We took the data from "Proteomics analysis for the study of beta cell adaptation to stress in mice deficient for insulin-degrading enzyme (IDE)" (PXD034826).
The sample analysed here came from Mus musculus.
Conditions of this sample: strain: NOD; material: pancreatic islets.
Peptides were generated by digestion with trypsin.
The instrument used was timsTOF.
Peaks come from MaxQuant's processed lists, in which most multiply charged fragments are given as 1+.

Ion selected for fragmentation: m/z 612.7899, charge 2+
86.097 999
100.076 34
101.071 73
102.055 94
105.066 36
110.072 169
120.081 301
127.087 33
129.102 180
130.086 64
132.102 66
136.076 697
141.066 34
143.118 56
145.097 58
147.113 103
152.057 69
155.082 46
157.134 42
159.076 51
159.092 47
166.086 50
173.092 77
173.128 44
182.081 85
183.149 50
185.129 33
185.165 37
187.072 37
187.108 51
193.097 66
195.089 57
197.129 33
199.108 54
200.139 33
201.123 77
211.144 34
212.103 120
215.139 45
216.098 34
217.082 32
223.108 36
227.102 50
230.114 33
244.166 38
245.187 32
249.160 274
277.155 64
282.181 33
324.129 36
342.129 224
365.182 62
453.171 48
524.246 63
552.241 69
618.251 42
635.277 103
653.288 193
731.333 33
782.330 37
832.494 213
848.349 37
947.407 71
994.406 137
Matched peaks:
132.102 → y1+
195.089 → b2+
324.129 → b3+
453.171 → b4+
552.241 → b5+
653.288 → b6+
994.406 → b9+
635.277 → b6-H2O+
524.246 → a5+
342.129 → int PED
86.097 → imm. L/I
102.055 → imm. E
110.072 → imm. H
Ranking:
#1 HGEEVTPEDVL 90%
Mods: none; Molecular formula: C52H81N13O21; Calculated mass: 1223.5670 Da; Bond coverage: 7 of 10; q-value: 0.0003; Residues the ladder does not order: H1-G2, P7-D9